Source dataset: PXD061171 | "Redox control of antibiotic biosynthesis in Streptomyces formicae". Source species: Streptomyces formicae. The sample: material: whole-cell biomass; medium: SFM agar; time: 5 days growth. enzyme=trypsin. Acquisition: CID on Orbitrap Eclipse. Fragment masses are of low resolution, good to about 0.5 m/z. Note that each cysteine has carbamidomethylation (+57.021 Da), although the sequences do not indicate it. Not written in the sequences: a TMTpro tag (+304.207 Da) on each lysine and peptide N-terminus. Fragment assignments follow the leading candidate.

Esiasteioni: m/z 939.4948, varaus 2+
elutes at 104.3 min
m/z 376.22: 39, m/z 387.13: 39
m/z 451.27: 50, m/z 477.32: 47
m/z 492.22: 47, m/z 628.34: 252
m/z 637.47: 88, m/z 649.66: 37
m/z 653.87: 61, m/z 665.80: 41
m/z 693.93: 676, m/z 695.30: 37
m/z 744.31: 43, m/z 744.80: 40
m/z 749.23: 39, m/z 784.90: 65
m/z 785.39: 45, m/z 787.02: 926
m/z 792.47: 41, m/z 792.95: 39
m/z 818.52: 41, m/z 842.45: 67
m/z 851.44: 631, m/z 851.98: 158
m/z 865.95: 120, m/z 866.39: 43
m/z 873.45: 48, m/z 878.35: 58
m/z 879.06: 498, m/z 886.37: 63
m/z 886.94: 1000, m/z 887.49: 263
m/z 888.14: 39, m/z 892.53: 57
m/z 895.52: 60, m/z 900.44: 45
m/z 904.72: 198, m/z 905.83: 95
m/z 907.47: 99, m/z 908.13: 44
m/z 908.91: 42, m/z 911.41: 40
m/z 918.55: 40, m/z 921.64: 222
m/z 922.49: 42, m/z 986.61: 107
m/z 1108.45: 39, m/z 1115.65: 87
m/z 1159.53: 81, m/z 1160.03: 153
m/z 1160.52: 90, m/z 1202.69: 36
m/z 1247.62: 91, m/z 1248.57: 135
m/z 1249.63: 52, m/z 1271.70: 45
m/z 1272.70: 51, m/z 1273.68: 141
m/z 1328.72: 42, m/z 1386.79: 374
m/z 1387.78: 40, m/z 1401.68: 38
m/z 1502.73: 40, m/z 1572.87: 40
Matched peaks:
| m/z | ion |
|---|---|
| 492.22 | y(4) |
| 892.53 | y(8) |
| 1401.68 | y(13) |
| 1502.73 | y(14) |
| 376.22 | b(1) |
| 477.32 | b(2) |
| 887.49 | b(6) |
| 986.61 | b(7) |
| 1115.65 | b(8) |
| 1202.69 | b(9) |
| 1273.68 | b(10) |
| 1386.79 | b(11) |
| 1572.87 | b(12) |
| 1387.78 | b(11) isotope |
Ranked matches:
1. ATPEALVESALWEAS: strong, 90%
Modified residues: only the fixed ones
Formula: C78[13C]7H133N17[15N]2O28
Calculated mass: 1876.9743 Da
Precursor error: +0.4 ppm
Matched intensity: 16%
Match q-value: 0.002
Taxon: Streptomyces formicae
Neutral mass: 1876.975 Da
Order taken from the database: P3-L6, E13-S15